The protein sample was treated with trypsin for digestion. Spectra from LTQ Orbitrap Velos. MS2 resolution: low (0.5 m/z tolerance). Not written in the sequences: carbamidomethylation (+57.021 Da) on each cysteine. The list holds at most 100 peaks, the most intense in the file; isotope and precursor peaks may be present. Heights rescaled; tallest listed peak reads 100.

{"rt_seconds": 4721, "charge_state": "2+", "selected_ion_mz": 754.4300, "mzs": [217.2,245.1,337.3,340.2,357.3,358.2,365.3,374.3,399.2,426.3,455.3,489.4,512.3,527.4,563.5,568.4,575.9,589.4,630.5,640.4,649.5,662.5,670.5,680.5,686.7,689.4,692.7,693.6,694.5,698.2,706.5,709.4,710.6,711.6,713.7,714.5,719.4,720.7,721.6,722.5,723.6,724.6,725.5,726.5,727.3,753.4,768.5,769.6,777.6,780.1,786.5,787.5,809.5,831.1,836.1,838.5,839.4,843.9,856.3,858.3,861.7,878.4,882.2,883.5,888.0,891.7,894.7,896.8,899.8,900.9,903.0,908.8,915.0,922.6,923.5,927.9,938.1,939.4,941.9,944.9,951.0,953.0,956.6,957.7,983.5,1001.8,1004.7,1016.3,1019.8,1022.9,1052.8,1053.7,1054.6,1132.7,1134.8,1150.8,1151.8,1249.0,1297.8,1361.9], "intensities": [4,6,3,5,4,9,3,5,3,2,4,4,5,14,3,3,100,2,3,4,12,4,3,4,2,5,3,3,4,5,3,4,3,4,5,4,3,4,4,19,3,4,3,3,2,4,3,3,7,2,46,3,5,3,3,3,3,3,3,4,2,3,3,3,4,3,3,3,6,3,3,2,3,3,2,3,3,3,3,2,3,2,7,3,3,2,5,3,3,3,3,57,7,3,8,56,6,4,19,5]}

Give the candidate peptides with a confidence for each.
  LPFPPGLPTVDNIK | 99%

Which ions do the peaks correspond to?
y3: 374.3
y4: 489.4
y6: 689.4
y7: 786.5
y9: 956.6
y10: 1053.7
y10^2: 527.4
y11: 1150.8
y11^2: 575.9
y12: 1297.8
y12^2: 649.5
b3: 358.2
b4: 455.3
b7: 722.5
b10: 1019.8
b11: 1134.8
b13: 1361.9
y3-NH3: 357.3
y7-H2O: 768.5
y11-H2O: 1132.7
b3-H2O: 340.2
b7+i: 723.6
y7+i: 787.5
y9+i: 957.7
y10+i: 1054.6
y11+i: 1151.8

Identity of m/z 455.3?
m/z 455.3 = b4; the first 4 residues (LPFP), charge 1+.

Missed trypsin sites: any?
None present.

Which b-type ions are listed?
b3, b4, b7, b10, b11 and b13.